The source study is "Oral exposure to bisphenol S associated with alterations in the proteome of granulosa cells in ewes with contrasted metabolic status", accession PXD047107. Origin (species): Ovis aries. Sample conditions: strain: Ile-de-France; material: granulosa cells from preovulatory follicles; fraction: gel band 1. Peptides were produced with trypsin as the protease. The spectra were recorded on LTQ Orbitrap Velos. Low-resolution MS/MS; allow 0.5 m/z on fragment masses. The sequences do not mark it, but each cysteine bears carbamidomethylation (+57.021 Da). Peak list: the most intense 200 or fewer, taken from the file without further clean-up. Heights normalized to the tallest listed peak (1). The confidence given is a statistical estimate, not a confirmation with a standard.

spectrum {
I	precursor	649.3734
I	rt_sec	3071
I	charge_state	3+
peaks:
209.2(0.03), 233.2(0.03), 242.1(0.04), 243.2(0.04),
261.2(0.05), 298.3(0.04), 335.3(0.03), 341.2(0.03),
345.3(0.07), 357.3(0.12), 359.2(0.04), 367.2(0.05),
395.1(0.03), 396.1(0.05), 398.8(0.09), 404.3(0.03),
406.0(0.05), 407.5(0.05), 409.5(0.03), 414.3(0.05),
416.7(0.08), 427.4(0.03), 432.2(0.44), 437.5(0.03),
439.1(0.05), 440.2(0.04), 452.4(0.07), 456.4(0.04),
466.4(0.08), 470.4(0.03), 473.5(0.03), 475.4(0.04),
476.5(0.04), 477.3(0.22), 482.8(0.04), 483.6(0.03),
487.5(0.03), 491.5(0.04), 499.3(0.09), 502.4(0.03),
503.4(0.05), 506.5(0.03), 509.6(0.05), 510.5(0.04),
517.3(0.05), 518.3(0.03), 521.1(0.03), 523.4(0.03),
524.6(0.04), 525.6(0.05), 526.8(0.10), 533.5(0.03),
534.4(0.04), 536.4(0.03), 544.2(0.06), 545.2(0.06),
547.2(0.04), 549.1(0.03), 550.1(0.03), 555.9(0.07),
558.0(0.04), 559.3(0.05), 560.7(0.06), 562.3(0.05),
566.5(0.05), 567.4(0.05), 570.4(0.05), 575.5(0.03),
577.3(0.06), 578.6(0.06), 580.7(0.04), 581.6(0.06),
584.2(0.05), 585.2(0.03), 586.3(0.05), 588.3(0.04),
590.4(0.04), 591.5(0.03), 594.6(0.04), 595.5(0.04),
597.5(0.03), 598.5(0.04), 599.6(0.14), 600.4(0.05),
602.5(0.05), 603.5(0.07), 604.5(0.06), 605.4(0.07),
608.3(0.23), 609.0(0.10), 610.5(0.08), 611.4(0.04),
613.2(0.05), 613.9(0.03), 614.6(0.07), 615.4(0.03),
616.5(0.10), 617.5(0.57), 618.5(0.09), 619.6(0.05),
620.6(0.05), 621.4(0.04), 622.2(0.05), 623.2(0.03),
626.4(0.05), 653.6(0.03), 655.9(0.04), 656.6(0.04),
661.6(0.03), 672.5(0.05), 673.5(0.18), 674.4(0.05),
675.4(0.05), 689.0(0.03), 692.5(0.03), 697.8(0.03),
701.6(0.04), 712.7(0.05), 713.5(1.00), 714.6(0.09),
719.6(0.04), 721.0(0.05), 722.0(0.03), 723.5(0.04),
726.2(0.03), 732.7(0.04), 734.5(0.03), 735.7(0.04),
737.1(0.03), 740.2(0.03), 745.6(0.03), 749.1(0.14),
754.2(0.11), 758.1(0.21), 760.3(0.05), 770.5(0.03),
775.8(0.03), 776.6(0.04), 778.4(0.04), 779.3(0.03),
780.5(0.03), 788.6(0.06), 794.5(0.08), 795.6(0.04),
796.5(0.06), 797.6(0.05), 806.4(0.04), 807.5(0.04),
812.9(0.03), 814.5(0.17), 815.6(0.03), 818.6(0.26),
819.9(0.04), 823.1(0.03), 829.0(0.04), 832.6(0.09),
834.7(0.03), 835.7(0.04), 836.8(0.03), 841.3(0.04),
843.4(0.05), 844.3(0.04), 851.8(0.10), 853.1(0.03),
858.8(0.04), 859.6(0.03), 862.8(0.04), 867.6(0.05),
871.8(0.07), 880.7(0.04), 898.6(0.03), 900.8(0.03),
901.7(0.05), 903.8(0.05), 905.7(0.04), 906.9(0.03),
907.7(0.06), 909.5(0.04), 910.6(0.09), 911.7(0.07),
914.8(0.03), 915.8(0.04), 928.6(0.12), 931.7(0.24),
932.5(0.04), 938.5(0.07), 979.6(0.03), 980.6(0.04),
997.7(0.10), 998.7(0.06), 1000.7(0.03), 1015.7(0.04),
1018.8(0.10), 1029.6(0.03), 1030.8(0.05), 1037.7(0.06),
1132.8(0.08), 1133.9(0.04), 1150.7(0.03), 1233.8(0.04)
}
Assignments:
713.5  y7
617.5  b12²⁺
432.2  y4
818.6  b8
931.7  b9
608.3  b6 or b12-H2O²⁺
758.1  b15²⁺
814.5  y8
749.1  b15-H2O²⁺
357.3  y7²⁺
928.6  y9
754.2  y15²⁺
616.5  y6
1018.8  b10
499.3  y10-H2O²⁺
910.6  y9-H2O
714.6  y7 13C
1132.8  b11
1233.8  b12
932.5  b9 13C
1133.9  b11 13C
815.6  y8 13C
Putative peptide: VSPRPAPLLSNTPALPSTK (near certain, 99%)
Modified residues: none | Monoisotopic mass: 1945.0997 Da | Precursor mass error: -0.7 ppm | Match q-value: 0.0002 | Stretches of unproven order: V1-R4, P5-L8, A14-L15, P16-K19